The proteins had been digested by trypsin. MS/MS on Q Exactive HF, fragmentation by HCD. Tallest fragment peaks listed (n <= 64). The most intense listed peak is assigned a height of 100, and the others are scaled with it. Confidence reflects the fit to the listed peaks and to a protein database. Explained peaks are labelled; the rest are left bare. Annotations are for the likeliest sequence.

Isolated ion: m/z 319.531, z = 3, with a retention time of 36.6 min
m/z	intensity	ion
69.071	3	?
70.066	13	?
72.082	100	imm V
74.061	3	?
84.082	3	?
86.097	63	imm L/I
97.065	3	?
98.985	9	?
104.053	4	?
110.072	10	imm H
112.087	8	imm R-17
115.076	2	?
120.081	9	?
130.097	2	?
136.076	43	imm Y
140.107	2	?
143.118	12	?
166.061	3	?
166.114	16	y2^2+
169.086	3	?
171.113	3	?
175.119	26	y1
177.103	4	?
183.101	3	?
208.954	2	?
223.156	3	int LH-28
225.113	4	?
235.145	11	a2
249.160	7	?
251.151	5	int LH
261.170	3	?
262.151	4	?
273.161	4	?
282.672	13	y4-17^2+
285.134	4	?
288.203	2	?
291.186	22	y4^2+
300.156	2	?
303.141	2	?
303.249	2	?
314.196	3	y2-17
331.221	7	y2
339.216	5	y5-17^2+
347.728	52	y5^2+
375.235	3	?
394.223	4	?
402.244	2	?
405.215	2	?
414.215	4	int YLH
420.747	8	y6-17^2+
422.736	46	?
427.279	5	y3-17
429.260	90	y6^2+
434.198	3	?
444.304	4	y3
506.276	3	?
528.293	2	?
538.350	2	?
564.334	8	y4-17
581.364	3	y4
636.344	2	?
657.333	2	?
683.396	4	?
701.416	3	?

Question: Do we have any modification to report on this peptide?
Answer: No, nothing to report.

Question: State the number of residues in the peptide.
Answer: 7 residues long.

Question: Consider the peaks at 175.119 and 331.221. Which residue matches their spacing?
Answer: For a gap of 156.102, the match is arginine (R), with residue mass 156.101.

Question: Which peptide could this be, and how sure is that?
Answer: VYLHLRR, probability 99%